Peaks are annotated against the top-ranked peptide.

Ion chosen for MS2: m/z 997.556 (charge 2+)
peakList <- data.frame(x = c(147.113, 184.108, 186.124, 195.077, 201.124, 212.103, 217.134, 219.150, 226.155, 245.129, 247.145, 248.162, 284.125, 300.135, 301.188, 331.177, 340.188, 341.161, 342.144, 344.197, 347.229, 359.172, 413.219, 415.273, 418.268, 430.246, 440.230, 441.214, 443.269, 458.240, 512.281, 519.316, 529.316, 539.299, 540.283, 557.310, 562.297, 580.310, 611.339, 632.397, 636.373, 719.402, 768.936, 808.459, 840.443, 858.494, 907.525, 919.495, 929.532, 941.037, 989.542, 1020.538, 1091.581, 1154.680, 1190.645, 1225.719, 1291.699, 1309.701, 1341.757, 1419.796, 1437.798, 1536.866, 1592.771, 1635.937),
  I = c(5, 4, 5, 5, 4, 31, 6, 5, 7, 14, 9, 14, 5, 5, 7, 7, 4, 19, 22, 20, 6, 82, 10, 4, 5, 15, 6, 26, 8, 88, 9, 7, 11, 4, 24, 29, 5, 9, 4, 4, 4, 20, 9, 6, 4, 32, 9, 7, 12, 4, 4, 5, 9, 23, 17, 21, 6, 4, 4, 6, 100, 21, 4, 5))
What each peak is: 147.113: y1; 184.108: a2; 195.077: b2-NH3; 201.124: VT internal; 212.103: b2; 217.134: PF-CO internal; 219.150: FV-CO internal; 226.155: PK internal; 245.129: PF internal; 247.145: FV internal; 248.162: y2; 284.125: PDA internal; 331.177: a3; 340.188: PEI internal; 341.161: b3-H2O; 342.144: b3-NH3; 344.197: PFV internal; 347.229: y3; 359.172: b3; 418.268: y4; 430.246: a4; 440.230: b4-H2O; 441.214: b4-NH3; 443.269: PFVV internal; 458.240: b4; 519.316: y5; 529.316: y10++; 539.299: b5-H2O; 540.283: b5-NH3; 557.310: b5; 580.310: PDAPKA internal; 611.339: PEITAV internal; 632.397: y6; 636.373: PKAPEI internal; 719.402: y14++; 768.936: y15++; 858.494: y8; 929.532: y9; 1154.680: y11; 1225.719: y12; 1419.796: y14-H2O; 1437.798: y14; 1536.866: y15; 1635.937: y16
Putative peptide: NPFVVPDAPKAPEITAVTK, probability 99%
Modifications: none
Formula: C92H148N22O27
Monoisotopic mass: 1993.0884 Da
Backbone bonds with an ion: 15 of 18
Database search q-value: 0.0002
Neutral mass: 1993.097 Da
Residues the ladder does not order: N1-P2, P6-D7, P12-E13

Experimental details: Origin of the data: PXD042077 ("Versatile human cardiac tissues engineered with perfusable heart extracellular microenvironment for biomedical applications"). The biological material was derived from Sus scrofa domesticus. Decellularized porcine heart extracellular matrix (HEM) hydrogel, used as a scaffold for engineered human cardiac tissues, was profiled by bottom-up proteomics. The design tests reproducibility across production batches from one donor (A#1–A#3) and across different donor hearts (A, B, C). Porcine hearts decellularized and processed to ECM hydrogel; bottom-up proteomics digestion; LC-MS/MS on Q Exactive HF. The sample: material: decellularized heart extracellular matrix hydrogel. Proteins were cut into peptides with trypsin. Note that the data were acquired on Q Exactive HF with HCD fragmentation.